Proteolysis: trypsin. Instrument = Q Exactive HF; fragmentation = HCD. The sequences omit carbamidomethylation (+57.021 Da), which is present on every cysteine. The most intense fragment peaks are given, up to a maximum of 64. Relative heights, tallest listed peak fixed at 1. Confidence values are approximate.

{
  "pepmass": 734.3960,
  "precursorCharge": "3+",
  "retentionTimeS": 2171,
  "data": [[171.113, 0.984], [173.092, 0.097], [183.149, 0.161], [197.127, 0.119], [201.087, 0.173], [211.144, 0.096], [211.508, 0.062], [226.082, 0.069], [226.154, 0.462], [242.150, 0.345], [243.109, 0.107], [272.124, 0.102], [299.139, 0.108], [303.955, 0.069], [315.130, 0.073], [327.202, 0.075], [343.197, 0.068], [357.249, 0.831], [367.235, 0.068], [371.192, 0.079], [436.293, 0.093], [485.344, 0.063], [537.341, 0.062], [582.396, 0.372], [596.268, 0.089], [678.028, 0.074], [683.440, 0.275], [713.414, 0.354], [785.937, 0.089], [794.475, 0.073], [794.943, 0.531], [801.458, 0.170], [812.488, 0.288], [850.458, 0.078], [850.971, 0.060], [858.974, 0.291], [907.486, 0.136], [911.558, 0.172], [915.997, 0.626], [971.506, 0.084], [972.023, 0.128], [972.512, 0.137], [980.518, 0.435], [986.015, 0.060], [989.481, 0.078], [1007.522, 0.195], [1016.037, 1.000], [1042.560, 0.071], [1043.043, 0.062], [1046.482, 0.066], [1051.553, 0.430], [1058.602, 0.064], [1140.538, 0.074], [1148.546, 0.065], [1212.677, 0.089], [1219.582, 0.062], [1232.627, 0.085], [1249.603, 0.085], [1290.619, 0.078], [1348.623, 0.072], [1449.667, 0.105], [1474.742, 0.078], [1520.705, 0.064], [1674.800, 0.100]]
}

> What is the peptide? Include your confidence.
VAAENQYGRGPFVETPKPIK
Certainty: high
Next best: -

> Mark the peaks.
  171.11 b2
  173.09 internal-AE-CO
  183.15 internal-PI-CO
  201.09 internal-AE
  211.14 internal-PI
  226.15 internal-PK
  242.15 b3
  243.11 internal-NQ
  272.12 internal-AAE
  315.13 internal-AEN
  327.20 internal-TPK
  343.20 a4
  357.25 y3
  371.19 b4
  436.29 internal-PKPI
  485.34 y4
  582.40 y5
  596.27 b6-NH3
  683.44 y6
  713.41 y13++
  785.94 y14-H2O++
  794.48 y7-H2O
  794.94 y14++
  812.49 y7
  850.46 y15-NH3++
  858.97 y15++
  907.49 y16-NH3++
  911.56 y8
  916.00 y16++
  980.52 y17++
  989.48 b9
  1007.52 y18-NH3++
  1016.04 y18++
  1042.56 y19-H2O++
  1043.04 y19-NH3++
  1051.55 y19++
  1290.62 b12

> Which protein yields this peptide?
Titin (Ttn, A2ASS6), residues 19172 to 19191.

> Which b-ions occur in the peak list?
b2, b3, b4, b9 and b12.